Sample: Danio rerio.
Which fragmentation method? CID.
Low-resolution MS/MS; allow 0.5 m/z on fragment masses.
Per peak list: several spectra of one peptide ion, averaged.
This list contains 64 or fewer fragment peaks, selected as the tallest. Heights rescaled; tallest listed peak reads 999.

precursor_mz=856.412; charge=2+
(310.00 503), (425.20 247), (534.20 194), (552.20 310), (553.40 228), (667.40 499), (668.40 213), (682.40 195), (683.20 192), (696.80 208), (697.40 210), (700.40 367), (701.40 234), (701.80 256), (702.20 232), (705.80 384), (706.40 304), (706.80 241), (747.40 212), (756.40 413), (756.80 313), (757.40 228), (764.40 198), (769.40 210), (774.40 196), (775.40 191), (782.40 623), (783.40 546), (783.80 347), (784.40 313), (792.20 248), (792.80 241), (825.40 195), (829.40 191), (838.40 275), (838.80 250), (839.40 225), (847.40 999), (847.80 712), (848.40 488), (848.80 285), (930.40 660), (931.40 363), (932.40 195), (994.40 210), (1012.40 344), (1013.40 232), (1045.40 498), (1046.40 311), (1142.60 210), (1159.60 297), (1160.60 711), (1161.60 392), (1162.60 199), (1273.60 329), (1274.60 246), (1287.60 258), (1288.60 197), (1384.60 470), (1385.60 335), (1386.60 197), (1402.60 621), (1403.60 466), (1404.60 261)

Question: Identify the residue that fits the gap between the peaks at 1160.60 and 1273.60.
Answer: Subtraction gives 113.00, which matches the residue mass of leucine or isoleucine (L/I) (113.08).

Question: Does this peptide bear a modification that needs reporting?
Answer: No, none.

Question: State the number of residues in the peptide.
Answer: It contains 14 residues.

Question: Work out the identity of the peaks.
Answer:
310.00,y2
425.20,y3
534.20,b5-H2O
552.20,b5
667.40,b6
668.40,b6 isotope
682.40,y5-H2O
700.40,y5
701.80,b12++
705.80,y11++
756.40,y12++
764.40,b7-H2O
782.40,b7
829.40,y6
847.40,parent-H2O++
930.40,y7
931.40,y7 isotope
994.40,b9-H2O
1012.40,b9
1013.40,b9 isotope
1045.40,y8
1046.40,y8 isotope
1159.60,b10
1160.60,y9
1161.60,y9 isotope
1273.60,y10
1274.60,y10 isotope
1287.60,b11
1288.60,b11 isotope
1384.60,b12-H2O
1385.60,b12-H2O isotope
1402.60,b12
1403.60,b12 isotope

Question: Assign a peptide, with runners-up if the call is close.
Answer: SLTHLDDTEFKDYK
How sure: 99%

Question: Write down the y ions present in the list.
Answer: y2, y3, y5, y6, y7, y8, y9, y10, y11 and y12.

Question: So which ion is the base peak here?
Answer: m/z 847.40 is parent-H2O++: the whole peptide after loss of water.